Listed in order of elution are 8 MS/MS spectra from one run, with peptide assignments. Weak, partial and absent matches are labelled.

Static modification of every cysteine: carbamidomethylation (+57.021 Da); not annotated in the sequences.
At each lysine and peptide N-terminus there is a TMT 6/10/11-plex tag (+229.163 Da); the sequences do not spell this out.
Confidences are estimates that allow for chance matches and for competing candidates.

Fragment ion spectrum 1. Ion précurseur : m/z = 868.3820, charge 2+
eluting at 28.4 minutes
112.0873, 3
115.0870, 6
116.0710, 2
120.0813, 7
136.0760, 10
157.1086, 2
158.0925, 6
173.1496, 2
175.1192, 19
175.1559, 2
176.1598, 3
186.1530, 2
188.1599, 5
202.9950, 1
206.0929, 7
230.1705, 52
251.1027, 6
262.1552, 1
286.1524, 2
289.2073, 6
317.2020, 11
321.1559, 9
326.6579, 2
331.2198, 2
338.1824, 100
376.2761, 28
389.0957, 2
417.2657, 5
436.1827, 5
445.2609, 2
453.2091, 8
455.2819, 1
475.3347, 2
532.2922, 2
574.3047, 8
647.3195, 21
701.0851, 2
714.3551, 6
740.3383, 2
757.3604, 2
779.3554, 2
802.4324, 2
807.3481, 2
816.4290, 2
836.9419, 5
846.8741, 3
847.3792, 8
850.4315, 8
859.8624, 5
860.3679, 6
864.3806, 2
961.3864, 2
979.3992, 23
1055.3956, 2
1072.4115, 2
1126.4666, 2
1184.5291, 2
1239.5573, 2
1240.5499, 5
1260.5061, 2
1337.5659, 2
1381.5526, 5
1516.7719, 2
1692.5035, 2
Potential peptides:
* SQSDCGDFRDYR at M+1 (confidence 90%)
PTMs: only the fixed ones
Theoretical neutral mass: 1733.7630 Da
Source protein: CapZ-interacting protein (Rcsd1, Q3UZA1)
Fragment matches: 112.0873 [imm(R-NH3)] | 120.0813 [imm(F)] | 136.0760 [imm(Y)] | 157.1086 [y1-H2O] | 158.0925 [y1-NH3] | 175.1192 [y1] | 230.1705 [intact tag] | 289.2073 [a1] | 317.2020 [b1] | 321.1559 [y2-NH3] | 338.1824 [y2] | 417.2657 [a2] | 436.1827 [y3-NH3] | 445.2609 [b2] | 453.2091 [y3] | 532.2922 [b3] | 647.3195 [b4] | 779.3554 [a5] | 807.3481 [b5] | 961.3864 [b7-H2O] | 979.3992 [b7] | 1126.4666 [b8]

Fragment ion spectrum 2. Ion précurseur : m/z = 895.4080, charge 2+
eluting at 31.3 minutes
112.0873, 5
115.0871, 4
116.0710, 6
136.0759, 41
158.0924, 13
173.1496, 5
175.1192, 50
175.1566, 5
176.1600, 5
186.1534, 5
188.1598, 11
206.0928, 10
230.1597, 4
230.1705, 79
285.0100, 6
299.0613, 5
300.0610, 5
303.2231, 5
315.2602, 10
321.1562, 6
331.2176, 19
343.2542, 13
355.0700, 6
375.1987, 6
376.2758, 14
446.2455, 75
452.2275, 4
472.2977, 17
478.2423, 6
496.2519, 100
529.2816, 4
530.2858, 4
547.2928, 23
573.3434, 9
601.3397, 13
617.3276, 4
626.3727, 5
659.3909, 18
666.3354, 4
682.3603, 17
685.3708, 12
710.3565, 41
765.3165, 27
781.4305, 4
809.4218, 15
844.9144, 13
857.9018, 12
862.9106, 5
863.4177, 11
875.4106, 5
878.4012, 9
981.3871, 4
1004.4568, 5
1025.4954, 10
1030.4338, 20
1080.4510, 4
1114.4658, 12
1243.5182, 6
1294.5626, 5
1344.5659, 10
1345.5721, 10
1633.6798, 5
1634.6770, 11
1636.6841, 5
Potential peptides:
* TDTYVTDN[Ammonia-loss]GDGTYR (confidence 70%)
Fragment matches: 112.0873 [imm(R-NH3)] | 136.0759 [imm(Y)] | 158.0924 [y1-NH3] | 175.1192 [y1] | 230.1705 [intact tag] | 303.2231 [a1] | 321.1562 [y2-NH3] | 331.2176 [b1] | 446.2455 [b2] | 478.2423 [y4-H2O] | 496.2519 [y4] | 529.2816 [b3-H2O] | 547.2928 [b3] | 682.3603 [a4] | 710.3565 [b4] | 765.3165 [y7] | 781.4305 [a5] | 809.4218 [b5] | 981.3871 [y9] | 1025.4954 [b7] | 1080.4510 [y10] | 1243.5182 [y11] | 1294.5626 [b10] | 1344.5659 [y12] | 1345.5721 [y12 M+1]

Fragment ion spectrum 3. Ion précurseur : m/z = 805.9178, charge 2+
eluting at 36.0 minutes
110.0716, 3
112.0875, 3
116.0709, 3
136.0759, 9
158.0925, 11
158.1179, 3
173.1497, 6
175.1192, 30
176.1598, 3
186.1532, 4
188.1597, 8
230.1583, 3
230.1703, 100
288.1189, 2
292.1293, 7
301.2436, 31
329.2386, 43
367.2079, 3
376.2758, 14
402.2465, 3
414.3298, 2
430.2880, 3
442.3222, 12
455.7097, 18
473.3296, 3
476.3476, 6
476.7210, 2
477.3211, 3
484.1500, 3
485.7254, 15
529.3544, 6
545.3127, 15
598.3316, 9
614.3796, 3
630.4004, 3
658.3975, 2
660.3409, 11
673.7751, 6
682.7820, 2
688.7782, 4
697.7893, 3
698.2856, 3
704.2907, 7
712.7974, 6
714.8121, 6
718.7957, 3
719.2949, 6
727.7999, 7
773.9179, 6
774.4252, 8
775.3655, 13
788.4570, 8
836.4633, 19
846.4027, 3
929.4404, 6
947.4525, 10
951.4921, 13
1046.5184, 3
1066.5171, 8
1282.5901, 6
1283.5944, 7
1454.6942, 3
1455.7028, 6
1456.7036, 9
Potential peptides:
* VTDDDATVYQVR (confidence 99%)
PTMs: only the fixed ones
Theoretical neutral mass: 1609.8151 Da
Source protein: Titin (Ttn, A2ASS6)
Peptide ends: one end was not made by the enzyme
Fragment matches: 112.0875 [imm(R-NH3)] | 136.0759 [imm(Y)] | 158.0925 [y1-NH3] | 175.1192 [y1] | 230.1703 [intact tag] | 288.1189 [internal-DAT] | 292.1293 [internal-YQ] | 301.2436 [a1] | 329.2386 [b1] | 402.2465 [y3] | 430.2880 [b2] | 545.3127 [b3] | 660.3409 [b4] | 775.3655 [b5] | 836.4633 [y7] | 846.4027 [b6] | 929.4404 [b7-H2O] | 947.4525 [b7] | 951.4921 [y8] | 1046.5184 [b8] | 1066.5171 [y9] | 1282.5901 [y11] | 1283.5944 [y11 M+1]

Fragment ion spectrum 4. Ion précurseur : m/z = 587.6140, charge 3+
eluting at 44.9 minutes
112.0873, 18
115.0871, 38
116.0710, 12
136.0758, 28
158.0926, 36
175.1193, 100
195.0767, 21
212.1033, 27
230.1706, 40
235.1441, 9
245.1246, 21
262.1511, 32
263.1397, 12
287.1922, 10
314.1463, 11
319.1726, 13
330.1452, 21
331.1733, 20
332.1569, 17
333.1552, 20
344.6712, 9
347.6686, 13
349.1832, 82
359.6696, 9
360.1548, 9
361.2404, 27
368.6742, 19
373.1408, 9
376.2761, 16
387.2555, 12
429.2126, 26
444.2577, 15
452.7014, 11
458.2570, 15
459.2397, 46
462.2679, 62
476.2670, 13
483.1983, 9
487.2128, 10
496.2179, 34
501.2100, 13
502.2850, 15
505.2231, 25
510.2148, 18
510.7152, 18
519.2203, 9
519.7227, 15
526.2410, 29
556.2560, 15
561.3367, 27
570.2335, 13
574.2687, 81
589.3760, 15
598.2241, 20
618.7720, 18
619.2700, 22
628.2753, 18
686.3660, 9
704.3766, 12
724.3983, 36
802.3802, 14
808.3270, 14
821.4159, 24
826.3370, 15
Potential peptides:
* GGDDLDPNYVLSSR with an aluminium ion in place of three protons (+23.958 Da) (unlocalised) (confidence 90%)
Fragment matches: 112.0873 [imm(R-NH3)] | 136.0758 [imm(Y)] | 158.0926 [y1-NH3] | 175.1193 [y1] | 212.1033 [internal-PN] | 230.1706 [intact tag] | 235.1441 [internal-YV-CO] | 245.1246 [y2-NH3] | 262.1511 [y2] | 263.1397 [internal-YV] | 287.1922 [b1] | 331.1733 [y3-H2O] | 332.1569 [y3-NH3] | 349.1832 [y3] | 444.2577 [y4-H2O] | 459.2397 [b3] | 462.2679 [y4] | 561.3367 [y5] | 570.2335 [a4] | 598.2241 [b4] | 724.3983 [y6] | 808.3270 [b6-H2O] | 821.4159 [y7-NH3] | 826.3370 [b6]

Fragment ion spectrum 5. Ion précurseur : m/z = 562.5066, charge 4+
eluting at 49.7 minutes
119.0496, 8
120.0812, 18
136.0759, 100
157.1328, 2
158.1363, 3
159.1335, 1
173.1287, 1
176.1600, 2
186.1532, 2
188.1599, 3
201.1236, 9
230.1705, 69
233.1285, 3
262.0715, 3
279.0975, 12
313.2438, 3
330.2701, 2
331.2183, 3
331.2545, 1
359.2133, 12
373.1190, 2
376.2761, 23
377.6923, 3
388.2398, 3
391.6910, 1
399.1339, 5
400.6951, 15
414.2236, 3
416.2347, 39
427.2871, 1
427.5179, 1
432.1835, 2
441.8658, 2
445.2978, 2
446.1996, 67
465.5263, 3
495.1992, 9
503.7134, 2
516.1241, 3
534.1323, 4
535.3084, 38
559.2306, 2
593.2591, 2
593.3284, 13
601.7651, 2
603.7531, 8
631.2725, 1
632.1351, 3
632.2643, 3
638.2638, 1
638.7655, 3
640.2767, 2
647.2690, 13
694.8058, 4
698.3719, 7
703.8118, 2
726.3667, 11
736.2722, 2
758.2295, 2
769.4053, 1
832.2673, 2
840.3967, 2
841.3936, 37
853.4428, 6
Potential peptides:
* EGFYDLSAEDPYGCK with a calcium ion in place of two protons (+37.947 Da); the site is not settled (confidence 90%)
Source protein: Laminin subunit beta-1 (Lamb1, P02469)
Fragment matches: 120.0812 [imm(F)] | 136.0759 [imm(Y)] | 173.1287 [internal-LS-CO] | 201.1236 [internal-LS] | 230.1705 [intact tag] | 279.0975 [internal-YD] | 331.2183 [a1] | 359.2133 [b1] | 376.2761 [y1] | 388.2398 [a2] | 416.2347 [b2] | 495.1992 [y6-NH3(2+)] | 503.7134 [y6(2+)] | 535.3084 [a3] | 559.2306 [y7-H2O(2+)] | 593.3284 [y3] | 603.7531 [y8(2+)] | 638.2638 [y9-H2O(2+)] | 647.2690 [y9(2+)] | 694.8058 [y10-H2O(2+)] | 698.3719 [a4] | 703.8118 [y10(2+)] | 726.3667 [b4] | 841.3936 [b5] | 853.4428 [y5]

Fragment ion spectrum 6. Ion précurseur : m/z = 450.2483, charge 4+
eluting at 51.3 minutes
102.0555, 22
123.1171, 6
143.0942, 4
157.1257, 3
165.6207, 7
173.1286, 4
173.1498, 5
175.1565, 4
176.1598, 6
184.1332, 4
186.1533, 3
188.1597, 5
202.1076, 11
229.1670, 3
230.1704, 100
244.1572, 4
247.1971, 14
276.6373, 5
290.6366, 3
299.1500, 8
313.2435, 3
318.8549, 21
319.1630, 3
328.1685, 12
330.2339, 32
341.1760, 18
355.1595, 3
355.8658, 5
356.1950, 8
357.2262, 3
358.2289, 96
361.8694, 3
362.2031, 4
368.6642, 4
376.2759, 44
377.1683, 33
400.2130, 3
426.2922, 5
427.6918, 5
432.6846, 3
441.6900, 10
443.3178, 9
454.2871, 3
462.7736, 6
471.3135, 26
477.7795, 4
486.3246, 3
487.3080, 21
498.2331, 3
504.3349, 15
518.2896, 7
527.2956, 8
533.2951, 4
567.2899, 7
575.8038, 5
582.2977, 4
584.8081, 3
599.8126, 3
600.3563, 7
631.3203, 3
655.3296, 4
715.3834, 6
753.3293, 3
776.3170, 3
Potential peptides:
* QLEDELVSLQK, carrying a calcium ion in place of two protons (+37.947 Da) at an undetermined site (confidence 90%)
Source protein: Tropomyosin alpha-1 chain (Tpm1, P58771)
Fragment matches: 102.0555 [imm(E)] | 230.1704 [intact tag] | 244.1572 [y2-NH3(2+)] | 330.2339 [a1] | 358.2289 [b1] | 376.2759 [y1] | 443.3178 [a2] | 454.2871 [b2-NH3] | 471.3135 [b2] | 486.3246 [y2-H2O] | 487.3080 [y2-NH3] | 504.3349 [y2] | 599.8126 [y8(2+)] | 600.3563 [b3] | 655.3296 [y9-H2O(2+)] | 753.3293 [b4]

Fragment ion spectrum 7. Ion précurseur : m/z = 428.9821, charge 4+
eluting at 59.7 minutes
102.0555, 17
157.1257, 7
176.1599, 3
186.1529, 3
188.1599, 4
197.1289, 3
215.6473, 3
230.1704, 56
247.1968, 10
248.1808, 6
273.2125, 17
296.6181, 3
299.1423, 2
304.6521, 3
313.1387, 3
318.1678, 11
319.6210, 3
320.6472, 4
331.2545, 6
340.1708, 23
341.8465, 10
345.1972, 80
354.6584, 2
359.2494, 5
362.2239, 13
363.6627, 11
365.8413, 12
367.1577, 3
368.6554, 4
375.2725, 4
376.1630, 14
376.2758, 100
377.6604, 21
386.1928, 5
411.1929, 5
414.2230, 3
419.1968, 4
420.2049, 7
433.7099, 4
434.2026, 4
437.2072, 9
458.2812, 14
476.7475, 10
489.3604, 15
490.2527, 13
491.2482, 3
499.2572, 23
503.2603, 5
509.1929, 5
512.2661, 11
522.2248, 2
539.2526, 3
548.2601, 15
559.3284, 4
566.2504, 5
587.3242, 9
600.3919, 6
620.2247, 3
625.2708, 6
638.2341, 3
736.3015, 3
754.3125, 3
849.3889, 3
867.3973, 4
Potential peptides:
* DIEEIIDELK, carrying a calcium ion in place of two protons (+37.947 Da) at an undetermined site (confidence 90%)
Source protein: NADH dehydrogenase [ubiquinone] flavoprotein 2, mitochondrial (Ndufv2, Q9D6J6)
Fragment matches: 102.0555 [imm(E)] | 230.1704 [intact tag] | 345.1972 [b1] | 359.2494 [y1-NH3] | 376.2758 [y1] | 458.2812 [b2] | 489.3604 [y2] | 600.3919 [y3-H2O] | 625.2708 [b3] | 736.3015 [b4-H2O] | 754.3125 [b4] | 849.3889 [b5-H2O] | 867.3973 [b5]

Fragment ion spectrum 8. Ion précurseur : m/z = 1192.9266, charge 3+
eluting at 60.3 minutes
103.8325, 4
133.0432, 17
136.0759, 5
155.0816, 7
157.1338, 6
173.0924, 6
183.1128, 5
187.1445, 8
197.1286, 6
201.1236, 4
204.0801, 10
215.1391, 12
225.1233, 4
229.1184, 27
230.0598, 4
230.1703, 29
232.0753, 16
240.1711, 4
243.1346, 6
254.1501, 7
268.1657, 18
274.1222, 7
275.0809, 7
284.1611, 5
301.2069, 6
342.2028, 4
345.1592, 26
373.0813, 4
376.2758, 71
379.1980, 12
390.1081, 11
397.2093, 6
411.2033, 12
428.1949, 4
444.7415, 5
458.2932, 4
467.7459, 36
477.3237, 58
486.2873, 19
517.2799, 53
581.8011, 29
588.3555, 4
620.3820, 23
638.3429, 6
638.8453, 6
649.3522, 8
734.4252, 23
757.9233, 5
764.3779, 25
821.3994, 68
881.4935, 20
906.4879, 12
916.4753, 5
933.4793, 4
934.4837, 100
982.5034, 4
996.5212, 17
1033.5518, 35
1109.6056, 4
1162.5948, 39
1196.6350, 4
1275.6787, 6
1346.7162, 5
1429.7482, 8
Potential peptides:
* AGQYDGLVELATICALCNDSSLDFNE[Methyl]TK (confidence 90%)
PTMs: methylation on E26
Theoretical neutral mass: 3575.7529 Da
Source protein: Sarcoplasmic/endoplasmic reticulum calcium ATPase 1 (Atp2a1, Q8R429)
Fragment matches: 133.0432 [imm(C(cam))] | 136.0759 [imm(Y)] | 155.0816 [internal-AT-H2O] | 173.0924 [internal-AT] | 183.1128 [internal-SL-H2O] | 187.1445 [internal-TI-CO] | 197.1286 [internal-TI-H2O] | 201.1236 [internal-SL] | 204.0801 [internal-CA-CO] | 215.1391 [internal-TI] | 225.1233 [internal-EL-H2O] | 229.1184 [internal-VE] | 230.1703 [intact tag] | 232.0753 [internal-CA] | 243.1346 [internal-EL] | 274.1222 [internal-IC] | 275.0809 [internal-CN] | 301.2069 [b1] | 342.2028 [internal-LVE] | 345.1592 [internal-ICA] | 376.2758 [y1] | 390.1081 [internal-CND] | 458.2932 [a3] | 477.3237 [y2] | 486.2873 [b3] | 620.3820 [y3] | 649.3522 [b4] | 734.4252 [y4] | 764.3779 [b5] | 821.3994 [b6] | 881.4935 [y5] | 906.4879 [a7] | 916.4753 [b7-H2O] | 934.4837 [b7] | 996.5212 [y6] | 1033.5518 [b8] | 1109.6056 [y7] | 1162.5948 [b9] | 1196.6350 [y8] | 1275.6787 [b10] | 1346.7162 [b11] | 1429.7482 [b12-H2O]

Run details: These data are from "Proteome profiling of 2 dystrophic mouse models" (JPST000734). The biological material was derived from Mus musculus. Sample details: strain: C57BL/6 background; material: tibialis anterior muscle; health: mixed: healthy and Duchenne muscular dystrophy models; time: 80 weeks of age; multiplexed genotypes: wild type, mdx, mdx52 (3 mice each); fraction: IEF fraction 07. Cleavage enzyme: trypsin. The instrument in this experiment was Q Exactive; ions were fragmented by HCD.